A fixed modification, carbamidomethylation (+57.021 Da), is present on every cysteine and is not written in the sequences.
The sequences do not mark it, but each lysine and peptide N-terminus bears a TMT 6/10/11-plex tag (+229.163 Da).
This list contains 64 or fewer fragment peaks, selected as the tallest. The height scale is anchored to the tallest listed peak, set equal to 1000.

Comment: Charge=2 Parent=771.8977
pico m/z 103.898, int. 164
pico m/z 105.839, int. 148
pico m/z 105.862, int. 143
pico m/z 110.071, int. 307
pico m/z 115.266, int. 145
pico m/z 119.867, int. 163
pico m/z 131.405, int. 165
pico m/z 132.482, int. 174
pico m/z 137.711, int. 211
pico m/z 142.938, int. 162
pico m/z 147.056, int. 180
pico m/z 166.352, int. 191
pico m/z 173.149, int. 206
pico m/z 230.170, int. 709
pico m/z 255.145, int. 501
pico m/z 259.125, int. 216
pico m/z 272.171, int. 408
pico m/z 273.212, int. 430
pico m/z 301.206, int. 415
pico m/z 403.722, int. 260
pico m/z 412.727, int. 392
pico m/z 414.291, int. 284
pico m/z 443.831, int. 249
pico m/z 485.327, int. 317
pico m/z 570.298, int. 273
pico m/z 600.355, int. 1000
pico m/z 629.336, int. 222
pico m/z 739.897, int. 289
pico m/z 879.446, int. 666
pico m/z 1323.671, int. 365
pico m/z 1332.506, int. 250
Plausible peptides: {"ALADHSM(+15.99)AQTPR": "99%"}
Mods: oxidation on M7; Formula: C61[13C]4H108N19[15N]O21S; Precursor error: -1.0 ppm; Explained intensity: 62%; Bonds covered: 6 of 11; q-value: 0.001; Protein: Signal recognition particle receptor subunit alpha (SRPRA, P08240); Measured neutral mass: 1541.781 Da; Order not shown by the fragments: H5-S6, M7-T10, P11-R12
Marked peaks:
pico m/z 103.898, int. 164 ?
pico m/z 105.839, int. 148 ?
pico m/z 105.862, int. 143 ?
pico m/z 110.071, int. 307 imm H
pico m/z 115.266, int. 145 ?
pico m/z 119.867, int. 163 ?
pico m/z 131.405, int. 165 ?
pico m/z 132.482, int. 174 ?
pico m/z 137.711, int. 211 ?
pico m/z 142.938, int. 162 ?
pico m/z 147.056, int. 180 ?
pico m/z 166.352, int. 191 ?
pico m/z 173.149, int. 206 ?
pico m/z 230.170, int. 709 tag ion
pico m/z 255.145, int. 501 y2-NH3
pico m/z 259.125, int. 216 ?
pico m/z 272.171, int. 408 y2
pico m/z 273.212, int. 430 a1
pico m/z 301.206, int. 415 b1
pico m/z 403.722, int. 260 b6-H2O 2+
pico m/z 412.727, int. 392 b6 2+
pico m/z 414.291, int. 284 b2
pico m/z 443.831, int. 249 ?
pico m/z 485.327, int. 317 b3
pico m/z 570.298, int. 273 ?
pico m/z 600.355, int. 1000 b4
pico m/z 629.336, int. 222 ?
pico m/z 739.897, int. 289 p-CH4SO 2+
pico m/z 879.446, int. 666 y8-CH4SO
pico m/z 1323.671, int. 365 ?
pico m/z 1332.506, int. 250 ?

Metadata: The sample was obtained from Homo sapiens. Experimental condition: material: secretome (cell culture supernatant). Digestion: trypsin. Source instrument: Q Exactive.